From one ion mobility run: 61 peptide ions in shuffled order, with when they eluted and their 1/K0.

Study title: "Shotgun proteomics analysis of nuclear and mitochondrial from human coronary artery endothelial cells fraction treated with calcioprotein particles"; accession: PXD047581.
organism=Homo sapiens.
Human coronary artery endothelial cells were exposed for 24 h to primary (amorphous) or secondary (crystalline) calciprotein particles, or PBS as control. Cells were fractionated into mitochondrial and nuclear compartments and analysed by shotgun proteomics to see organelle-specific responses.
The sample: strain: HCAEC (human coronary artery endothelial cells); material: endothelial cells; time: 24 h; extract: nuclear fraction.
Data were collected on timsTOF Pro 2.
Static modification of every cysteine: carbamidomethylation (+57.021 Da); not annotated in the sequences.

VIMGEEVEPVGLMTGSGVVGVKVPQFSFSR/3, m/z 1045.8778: 49.9 min, 1/K0 1.074
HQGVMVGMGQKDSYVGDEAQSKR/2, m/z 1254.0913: 13.2 min, 1/K0 1.348
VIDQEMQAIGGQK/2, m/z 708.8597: 19.5 min, 1/K0 0.967
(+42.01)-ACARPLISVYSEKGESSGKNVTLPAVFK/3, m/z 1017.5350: 38.5 min, 1/K0 1.129
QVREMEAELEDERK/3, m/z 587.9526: 12.8 min, 1/K0 0.867
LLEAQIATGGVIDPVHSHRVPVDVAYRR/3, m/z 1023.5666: 32.0 min, 1/K0 1.107
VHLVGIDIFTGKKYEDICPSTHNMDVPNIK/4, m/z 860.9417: 39.3 min, 1/K0 1.007
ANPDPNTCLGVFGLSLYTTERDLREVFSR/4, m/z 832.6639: 51.9 min, 1/K0 0.998
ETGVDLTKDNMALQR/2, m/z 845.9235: 21.7 min, 1/K0 1.105
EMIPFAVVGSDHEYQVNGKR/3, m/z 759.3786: 31.0 min, 1/K0 0.988
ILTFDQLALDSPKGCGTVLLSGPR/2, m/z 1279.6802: 45.4 min, 1/K0 1.475
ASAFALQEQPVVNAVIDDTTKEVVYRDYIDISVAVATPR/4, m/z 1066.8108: 51.9 min, 1/K0 1.156
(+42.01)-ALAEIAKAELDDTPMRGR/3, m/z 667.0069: 43.7 min, 1/K0 0.912
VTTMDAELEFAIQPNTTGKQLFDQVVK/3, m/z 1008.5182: 47.5 min, 1/K0 1.054
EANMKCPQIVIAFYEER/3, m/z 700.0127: 37.3 min, 1/K0 0.966
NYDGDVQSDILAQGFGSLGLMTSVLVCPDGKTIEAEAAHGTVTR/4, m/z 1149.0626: 51.9 min, 1/K0 1.250
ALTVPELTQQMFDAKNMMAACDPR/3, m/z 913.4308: 46.3 min, 1/K0 1.133
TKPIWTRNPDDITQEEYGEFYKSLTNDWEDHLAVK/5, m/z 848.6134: 45.6 min, 1/K0 1.011
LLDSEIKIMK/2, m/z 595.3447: 25.8 min, 1/K0 0.947
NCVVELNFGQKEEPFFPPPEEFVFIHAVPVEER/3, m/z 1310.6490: 50.9 min, 1/K0 1.263
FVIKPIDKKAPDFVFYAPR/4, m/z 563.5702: 35.2 min, 1/K0 0.854
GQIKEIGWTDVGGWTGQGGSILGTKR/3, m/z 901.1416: 37.9 min, 1/K0 1.081
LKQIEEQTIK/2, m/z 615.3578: 10.7 min, 1/K0 0.921
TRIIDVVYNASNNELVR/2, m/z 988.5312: 35.1 min, 1/K0 1.164
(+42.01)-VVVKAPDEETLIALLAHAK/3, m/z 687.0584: 50.1 min, 1/K0 0.961
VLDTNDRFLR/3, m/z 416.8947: 18.2 min, 1/K0 0.757
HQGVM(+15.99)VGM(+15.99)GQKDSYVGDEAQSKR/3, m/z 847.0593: 9.2 min, 1/K0 1.064
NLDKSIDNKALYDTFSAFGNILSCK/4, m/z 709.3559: 48.6 min, 1/K0 0.950
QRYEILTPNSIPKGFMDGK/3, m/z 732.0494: 33.5 min, 1/K0 0.958
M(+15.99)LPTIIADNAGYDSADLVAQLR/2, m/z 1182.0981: 47.2 min, 1/K0 1.285
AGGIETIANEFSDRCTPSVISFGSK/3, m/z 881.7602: 43.3 min, 1/K0 0.986
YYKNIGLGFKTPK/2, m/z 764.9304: 18.9 min, 1/K0 1.053
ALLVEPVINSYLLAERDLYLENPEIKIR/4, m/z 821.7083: 51.2 min, 1/K0 1.061
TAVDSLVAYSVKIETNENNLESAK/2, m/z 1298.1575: 40.7 min, 1/K0 1.420
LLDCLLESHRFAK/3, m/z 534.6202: 28.1 min, 1/K0 0.795
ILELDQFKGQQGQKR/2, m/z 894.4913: 18.0 min, 1/K0 1.125
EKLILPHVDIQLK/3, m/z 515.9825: 34.5 min, 1/K0 0.860
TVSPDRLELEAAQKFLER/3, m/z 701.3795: 38.1 min, 1/K0 0.961
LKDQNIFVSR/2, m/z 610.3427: 14.9 min, 1/K0 0.937
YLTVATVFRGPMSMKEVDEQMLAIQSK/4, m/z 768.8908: 45.8 min, 1/K0 0.845
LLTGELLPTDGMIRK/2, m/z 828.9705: 35.6 min, 1/K0 1.115
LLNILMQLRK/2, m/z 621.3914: 36.6 min, 1/K0 0.956
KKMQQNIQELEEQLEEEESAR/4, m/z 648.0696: 31.1 min, 1/K0 0.841
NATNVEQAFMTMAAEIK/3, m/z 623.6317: 49.6 min, 1/K0 0.893
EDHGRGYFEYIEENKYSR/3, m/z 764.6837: 21.0 min, 1/K0 0.975
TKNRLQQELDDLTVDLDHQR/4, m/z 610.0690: 34.7 min, 1/K0 0.886
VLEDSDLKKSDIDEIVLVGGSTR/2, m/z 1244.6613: 34.8 min, 1/K0 1.281
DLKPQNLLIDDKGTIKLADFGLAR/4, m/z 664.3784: 44.1 min, 1/K0 0.918
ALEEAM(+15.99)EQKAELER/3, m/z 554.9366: 12.2 min, 1/K0 0.841
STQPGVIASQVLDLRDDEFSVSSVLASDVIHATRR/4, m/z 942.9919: 50.6 min, 1/K0 1.128
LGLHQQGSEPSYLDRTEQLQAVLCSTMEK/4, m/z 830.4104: 41.4 min, 1/K0 0.879
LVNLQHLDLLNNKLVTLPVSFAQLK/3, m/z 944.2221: 50.7 min, 1/K0 1.073
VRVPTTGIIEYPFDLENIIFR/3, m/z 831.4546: 52.2 min, 1/K0 0.983
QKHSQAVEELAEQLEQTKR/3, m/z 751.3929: 21.6 min, 1/K0 0.988
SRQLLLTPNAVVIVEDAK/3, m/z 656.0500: 39.2 min, 1/K0 0.848
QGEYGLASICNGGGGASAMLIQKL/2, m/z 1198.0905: 45.3 min, 1/K0 1.264
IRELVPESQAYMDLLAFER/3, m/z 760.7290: 46.5 min, 1/K0 0.915
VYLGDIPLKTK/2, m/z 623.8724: 26.3 min, 1/K0 0.962
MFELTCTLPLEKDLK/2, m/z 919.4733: 42.1 min, 1/K0 1.208
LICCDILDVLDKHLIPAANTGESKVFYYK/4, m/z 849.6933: 48.6 min, 1/K0 1.036
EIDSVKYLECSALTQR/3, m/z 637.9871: 30.9 min, 1/K0 0.894